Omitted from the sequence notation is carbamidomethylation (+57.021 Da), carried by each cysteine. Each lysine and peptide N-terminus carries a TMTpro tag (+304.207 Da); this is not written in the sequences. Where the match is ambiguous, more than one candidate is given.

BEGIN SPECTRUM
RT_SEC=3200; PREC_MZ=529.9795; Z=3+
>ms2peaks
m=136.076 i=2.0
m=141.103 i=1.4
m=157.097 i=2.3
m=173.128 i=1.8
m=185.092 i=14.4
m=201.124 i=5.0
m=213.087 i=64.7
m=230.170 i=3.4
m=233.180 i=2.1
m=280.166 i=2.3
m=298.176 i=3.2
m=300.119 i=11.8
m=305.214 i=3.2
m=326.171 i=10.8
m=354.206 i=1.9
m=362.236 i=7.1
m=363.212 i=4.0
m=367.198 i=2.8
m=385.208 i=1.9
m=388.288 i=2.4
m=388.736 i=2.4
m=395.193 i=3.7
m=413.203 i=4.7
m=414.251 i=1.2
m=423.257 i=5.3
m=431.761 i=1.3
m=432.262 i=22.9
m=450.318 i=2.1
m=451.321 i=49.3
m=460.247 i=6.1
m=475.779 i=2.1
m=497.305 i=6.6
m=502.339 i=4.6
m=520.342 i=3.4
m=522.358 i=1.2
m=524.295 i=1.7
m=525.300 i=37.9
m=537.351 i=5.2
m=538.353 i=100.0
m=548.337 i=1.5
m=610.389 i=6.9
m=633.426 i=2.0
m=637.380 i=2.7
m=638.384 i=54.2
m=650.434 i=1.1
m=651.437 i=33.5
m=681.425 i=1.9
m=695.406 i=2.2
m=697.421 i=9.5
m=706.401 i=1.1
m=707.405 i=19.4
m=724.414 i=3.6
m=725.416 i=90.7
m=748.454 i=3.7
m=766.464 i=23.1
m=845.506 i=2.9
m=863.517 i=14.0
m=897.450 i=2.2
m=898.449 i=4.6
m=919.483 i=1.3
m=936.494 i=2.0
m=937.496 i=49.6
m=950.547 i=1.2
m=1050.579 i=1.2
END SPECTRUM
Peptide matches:
1) GYLSPDLSK [near certain, 99%]
Modifications: only the fixed ones; Chemical formula: C60[13C]14H120N12[15N]4O21; Precursor mass error: +0.1 ppm; Explained intensity: 90%; Bonds covered: 8 of 8; Stretches of unproven order: none
Matched peaks: 136.076 (immonium Y); 157.097 (SP-CO internal); 173.128 (LS-CO internal); 185.092 (SP internal); 201.124 (LS internal); 213.087 (PD internal); 280.166 (LSP-H2O internal); 298.176 (LSP internal); 300.119 (SPD internal); 305.214 (tag ion); 326.171 (PDL internal); 362.236 (b1); 413.203 (LSPD internal); 423.257 (y5-H2O++); 432.262 (y5++); 451.321 (y1); 475.779 (y6++); 497.305 (a2); 520.342 (y2-H2O); 525.300 (b2); 538.353 (y2); 610.389 (a3); 633.426 (y3-H2O); 638.384 (b3); 651.437 (y3); 697.421 (a4); 707.405 (b4-H2O); 725.416 (b4); 748.454 (y4-H2O); 766.464 (y4); 845.506 (y5-H2O); 863.517 (y5); 919.483 (b6-H2O); 937.496 (b6); 950.547 (y6); 1050.579 (b7)

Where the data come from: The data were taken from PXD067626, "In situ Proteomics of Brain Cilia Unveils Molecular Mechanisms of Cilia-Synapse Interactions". The sample analysed here came from Mus musculus. Conditions of this sample: extract: streptavidin-enriched biotinylated proteins; fraction: fraction 7. Proteolytic enzyme: trypsin. Fragmentation was done with HCD.